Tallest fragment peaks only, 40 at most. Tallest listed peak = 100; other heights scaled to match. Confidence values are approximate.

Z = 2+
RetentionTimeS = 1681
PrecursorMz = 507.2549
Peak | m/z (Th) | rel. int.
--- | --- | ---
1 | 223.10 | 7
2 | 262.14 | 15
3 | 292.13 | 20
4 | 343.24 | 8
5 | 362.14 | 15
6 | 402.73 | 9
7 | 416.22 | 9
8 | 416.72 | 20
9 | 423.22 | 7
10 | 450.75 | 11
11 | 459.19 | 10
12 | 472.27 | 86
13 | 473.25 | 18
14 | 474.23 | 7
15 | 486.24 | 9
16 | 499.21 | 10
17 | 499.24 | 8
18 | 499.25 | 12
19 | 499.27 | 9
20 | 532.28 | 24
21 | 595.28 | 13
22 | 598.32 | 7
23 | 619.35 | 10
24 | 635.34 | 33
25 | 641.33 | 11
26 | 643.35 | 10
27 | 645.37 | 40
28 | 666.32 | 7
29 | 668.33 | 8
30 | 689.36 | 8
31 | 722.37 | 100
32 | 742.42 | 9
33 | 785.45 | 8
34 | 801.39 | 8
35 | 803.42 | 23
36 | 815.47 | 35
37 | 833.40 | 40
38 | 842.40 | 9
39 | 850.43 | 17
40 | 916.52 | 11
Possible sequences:
* YQSYPLDK	high, 99%
Theoretical neutral mass: 1012.4866 Da
Mass error: +8.6 ppm
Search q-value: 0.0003
Observed mass: 1012.495 Da
Residues whose order the peaks leave open: P5-L6, D7-K8
Marked peaks:
y2 262.14
b2 292.13
y7-H2O++ 416.72
y4 472.27
y5 635.34
y6 722.37
y7-NH3 833.40
y7 850.43

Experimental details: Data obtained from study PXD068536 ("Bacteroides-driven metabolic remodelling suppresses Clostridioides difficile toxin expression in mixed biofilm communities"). The sample analysed here came from Phocaeicola dorei CL02T00C15. The sample: strain: CL02T00C15; medium: SAB+ broth. Proteins were digested with trypsin. Spectra from timsTOF Pro.